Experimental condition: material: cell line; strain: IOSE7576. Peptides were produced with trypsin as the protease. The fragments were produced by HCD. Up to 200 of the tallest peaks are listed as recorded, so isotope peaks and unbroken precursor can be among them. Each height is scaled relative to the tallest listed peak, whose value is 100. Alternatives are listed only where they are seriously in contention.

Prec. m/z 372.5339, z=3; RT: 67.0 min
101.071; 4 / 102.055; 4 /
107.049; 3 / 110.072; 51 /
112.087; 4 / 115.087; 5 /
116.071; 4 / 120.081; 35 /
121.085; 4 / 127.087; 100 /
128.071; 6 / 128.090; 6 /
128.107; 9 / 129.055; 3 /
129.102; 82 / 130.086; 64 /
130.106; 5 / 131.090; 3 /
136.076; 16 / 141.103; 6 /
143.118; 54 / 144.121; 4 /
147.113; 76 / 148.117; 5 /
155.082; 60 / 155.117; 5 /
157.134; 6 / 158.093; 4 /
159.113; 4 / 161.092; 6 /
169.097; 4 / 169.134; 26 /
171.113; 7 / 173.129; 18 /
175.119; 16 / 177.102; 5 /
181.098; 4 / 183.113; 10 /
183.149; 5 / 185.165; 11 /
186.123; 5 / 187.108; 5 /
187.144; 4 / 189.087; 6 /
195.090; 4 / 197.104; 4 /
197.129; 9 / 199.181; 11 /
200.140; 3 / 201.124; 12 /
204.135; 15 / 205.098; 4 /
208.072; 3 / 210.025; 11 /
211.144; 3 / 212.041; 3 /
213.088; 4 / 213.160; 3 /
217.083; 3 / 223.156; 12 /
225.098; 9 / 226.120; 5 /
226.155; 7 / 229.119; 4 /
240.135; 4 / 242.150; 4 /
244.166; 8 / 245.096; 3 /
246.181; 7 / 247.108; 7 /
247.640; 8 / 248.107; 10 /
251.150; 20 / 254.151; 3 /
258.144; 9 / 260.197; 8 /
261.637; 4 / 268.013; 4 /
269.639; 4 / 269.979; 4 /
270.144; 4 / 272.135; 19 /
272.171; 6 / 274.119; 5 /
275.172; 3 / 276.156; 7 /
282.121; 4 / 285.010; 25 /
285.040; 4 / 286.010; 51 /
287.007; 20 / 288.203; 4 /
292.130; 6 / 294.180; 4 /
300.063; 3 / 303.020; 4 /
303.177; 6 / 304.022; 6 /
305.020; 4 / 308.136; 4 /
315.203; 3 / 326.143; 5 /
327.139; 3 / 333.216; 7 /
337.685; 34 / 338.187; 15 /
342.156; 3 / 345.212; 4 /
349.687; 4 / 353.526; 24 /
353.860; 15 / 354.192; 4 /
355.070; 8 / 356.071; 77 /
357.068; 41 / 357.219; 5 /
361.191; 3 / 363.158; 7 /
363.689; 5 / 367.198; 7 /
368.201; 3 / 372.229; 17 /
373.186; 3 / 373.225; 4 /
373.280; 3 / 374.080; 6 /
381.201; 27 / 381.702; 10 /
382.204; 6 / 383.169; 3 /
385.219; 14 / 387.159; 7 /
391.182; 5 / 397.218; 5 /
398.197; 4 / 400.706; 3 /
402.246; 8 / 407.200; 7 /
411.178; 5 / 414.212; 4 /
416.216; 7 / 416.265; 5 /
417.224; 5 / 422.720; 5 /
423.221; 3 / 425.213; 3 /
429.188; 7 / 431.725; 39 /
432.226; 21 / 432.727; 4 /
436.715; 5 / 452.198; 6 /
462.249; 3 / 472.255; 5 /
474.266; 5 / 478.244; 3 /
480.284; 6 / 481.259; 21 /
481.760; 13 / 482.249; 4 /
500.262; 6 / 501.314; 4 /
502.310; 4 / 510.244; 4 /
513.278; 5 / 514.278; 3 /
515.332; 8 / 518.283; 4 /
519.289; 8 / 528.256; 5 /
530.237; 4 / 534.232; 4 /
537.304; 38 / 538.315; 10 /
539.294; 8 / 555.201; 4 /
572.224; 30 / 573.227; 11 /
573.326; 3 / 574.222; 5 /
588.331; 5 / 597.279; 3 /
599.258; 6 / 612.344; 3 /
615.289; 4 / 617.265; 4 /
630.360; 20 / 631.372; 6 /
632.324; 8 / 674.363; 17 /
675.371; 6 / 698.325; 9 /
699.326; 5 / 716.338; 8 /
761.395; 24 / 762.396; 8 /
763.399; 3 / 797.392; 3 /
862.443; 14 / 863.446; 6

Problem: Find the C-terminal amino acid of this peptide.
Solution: K (lysine).

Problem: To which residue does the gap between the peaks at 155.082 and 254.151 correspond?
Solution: Gap 99.069: valine (V), residue mass 99.068.

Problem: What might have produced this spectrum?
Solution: GPVTSHGFSVK
Probability: 0.99
Competing matches: none

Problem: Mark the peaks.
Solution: 147.113 [y1] | 246.181 [y2] | 333.216 [y3] | 480.284 [y4] | 537.304 [y5] | 674.363 [y6] | 337.685 [y6(2+)] | 761.395 [y7] | 381.201 [y7(2+)] | 862.443 [y8] | 431.725 [y8(2+)] | 481.259 [y9(2+)] | 353.526 [y10(3+)] | 155.082 [b2] | 254.151 [b3] | 129.102 [y1-H2O] | 130.086 [y1-NH3] | 315.203 [y3-H2O] | 519.289 [y5-H2O] | 422.720 [y8-H2O(2+)] | 472.255 [y9-H2O(2+)] | 127.087 [a2] | 226.155 [a3] | 274.119 [GFS-H2O internal] | 282.121 [SHG internal] | 292.130 [GFS internal] | 342.156 [HGF internal] | 383.169 [TSHG internal] | 425.213 [VTSH internal] | 429.188 [SHGF internal] | 110.072 [immonium H] | 120.081 [immonium F] | 121.085 [immonium F iso1] | 128.090 [a2 iso1] | 130.106 [y1-H2O iso1] | 131.090 [y1-NH3 iso1] | 148.117 [y1 iso1] | 338.187 [y6(2+) iso1] | 353.860 [y10(3+) iso1] | 354.192 [y10(3+) iso2] | 381.702 [y7(2+) iso1] | 382.204 [y7(2+) iso2] | 423.221 [y8-H2O(2+) iso1] | 432.226 [y8(2+) iso1] | 432.727 [y8(2+) iso2] | 481.760 [y9(2+) iso1] | 675.371 [y6 iso1] | 762.396 [y7 iso1] | 763.399 [y7 iso2] | 863.446 [y8 iso1]